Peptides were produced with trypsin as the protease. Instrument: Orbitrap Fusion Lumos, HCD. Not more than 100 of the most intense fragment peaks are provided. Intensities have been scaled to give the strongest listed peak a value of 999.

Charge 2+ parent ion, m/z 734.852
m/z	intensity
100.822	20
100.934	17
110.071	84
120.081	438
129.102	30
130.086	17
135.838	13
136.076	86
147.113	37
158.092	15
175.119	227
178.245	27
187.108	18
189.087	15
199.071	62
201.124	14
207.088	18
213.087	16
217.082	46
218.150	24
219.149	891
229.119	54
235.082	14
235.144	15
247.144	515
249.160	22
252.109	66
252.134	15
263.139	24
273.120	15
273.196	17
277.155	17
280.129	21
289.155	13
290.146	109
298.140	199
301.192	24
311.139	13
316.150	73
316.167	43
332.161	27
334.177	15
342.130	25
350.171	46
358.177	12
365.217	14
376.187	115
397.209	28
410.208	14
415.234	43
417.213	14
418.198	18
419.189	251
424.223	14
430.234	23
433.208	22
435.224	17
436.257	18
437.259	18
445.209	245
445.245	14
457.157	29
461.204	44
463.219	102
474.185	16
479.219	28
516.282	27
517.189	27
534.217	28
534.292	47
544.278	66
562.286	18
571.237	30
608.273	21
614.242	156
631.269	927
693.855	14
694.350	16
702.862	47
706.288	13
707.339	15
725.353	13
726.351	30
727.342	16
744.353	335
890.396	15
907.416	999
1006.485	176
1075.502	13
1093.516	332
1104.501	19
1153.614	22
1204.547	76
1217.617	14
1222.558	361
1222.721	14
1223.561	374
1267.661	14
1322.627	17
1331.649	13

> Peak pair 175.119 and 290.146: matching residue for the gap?
Spacing 115.027 -> aspartate (D), residue mass 115.027.

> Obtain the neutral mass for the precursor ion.
Using (m/z − 1.00728) × 2, the mass is 1467.689 Da.

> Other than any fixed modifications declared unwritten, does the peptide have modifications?
The answer is no.

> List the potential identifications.
FVESVYIPDEDR, 0.99

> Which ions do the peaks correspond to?
y7: 907.416
y5: 631.269
a2: 219.149
b2: 247.144
F immonium: 120.081
y10 13C: 1223.561
y10: 1222.558
y6: 744.353
y9: 1093.516
y3: 419.189
b4-18: 445.209
y1: 175.119
internal VES-18: 298.140
y8: 1006.485
y5-17: 614.242
b3: 376.187
y2: 290.146
b4: 463.219
Y immonium: 136.076
y10-18: 1204.547
internal VES: 316.150
b5-18: 544.278
internal ES-18: 199.071
internal VE: 229.119
a5: 534.292
internal ES: 217.082
internal SVY: 350.171
internal PDED: 457.157
y4: 534.217
y4-17: 517.189
internal SVY-18: 332.161
internal PDE: 342.130
internal VY: 263.139
internal YI-28: 249.160
b5: 562.286
internal SV: 187.108
a4: 435.224
internal YI: 277.155
internal PD: 213.087
internal VY-28: 235.144
b6-18: 707.339
y2-17: 273.120
y7-17: 890.396
y1-17: 158.092
internal ES-28: 189.087
internal VE-28: 201.124
b6: 725.353
y9-18: 1075.502
b3-18: 358.177

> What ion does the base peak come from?
The peak at m/z 907.416 is assigned to y7, which represents the last 7 residues (YIPDEDR), charge 1+.

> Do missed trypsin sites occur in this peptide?
No.